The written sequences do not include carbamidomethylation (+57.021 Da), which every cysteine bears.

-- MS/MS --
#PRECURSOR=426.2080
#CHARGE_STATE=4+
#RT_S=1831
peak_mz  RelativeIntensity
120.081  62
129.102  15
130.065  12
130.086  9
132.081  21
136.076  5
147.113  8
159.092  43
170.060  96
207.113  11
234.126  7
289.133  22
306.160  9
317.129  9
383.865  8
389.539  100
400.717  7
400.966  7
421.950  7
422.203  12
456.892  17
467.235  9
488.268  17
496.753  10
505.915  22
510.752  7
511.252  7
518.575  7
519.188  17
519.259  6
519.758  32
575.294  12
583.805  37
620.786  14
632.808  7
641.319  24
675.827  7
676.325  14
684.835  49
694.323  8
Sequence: WFSDTRYNQRNSK (prob. 90%)
Elemental formula: C74H108N24O23
Calculated mass: 1700.8019 Da
Protein match: Zinc fingers and homeoboxes protein 1 (ZHX1, Q9UKY1)
Residues whose order the peaks leave open: T5-S12
Fragment assignments: y1 +K = 147.113, y9++ = 583.805, y9+++ = 389.539, y10++ +D = 641.319, y11++ +S = 684.835, y11+++ = 456.892, y12+++ +F = 505.915, y1-H2O = 129.102, y1-NH3 = 130.086, y9-NH3++ = 575.294, y10-NH3++ = 632.808, y11-H2O++ = 675.827, y11-NH3++ = 676.325, a2 = 306.160, p-NH3++++ = 421.950, immonium F = 120.081, immonium Y = 136.076, immonium W = 159.092, p-NH3++++ M+1 = 422.203

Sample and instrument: Species of origin: Homo sapiens. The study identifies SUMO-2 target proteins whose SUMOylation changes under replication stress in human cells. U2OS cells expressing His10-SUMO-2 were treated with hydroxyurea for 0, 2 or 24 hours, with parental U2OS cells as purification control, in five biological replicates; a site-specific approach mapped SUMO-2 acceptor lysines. Conditions of this sample: strain: U2OS; treatment: hydroxyurea; time: 2 h; extract: His10-SUMO-2 conjugate purification (denaturing). The sample was digested using trypsin. Fragmentation mode: HCD.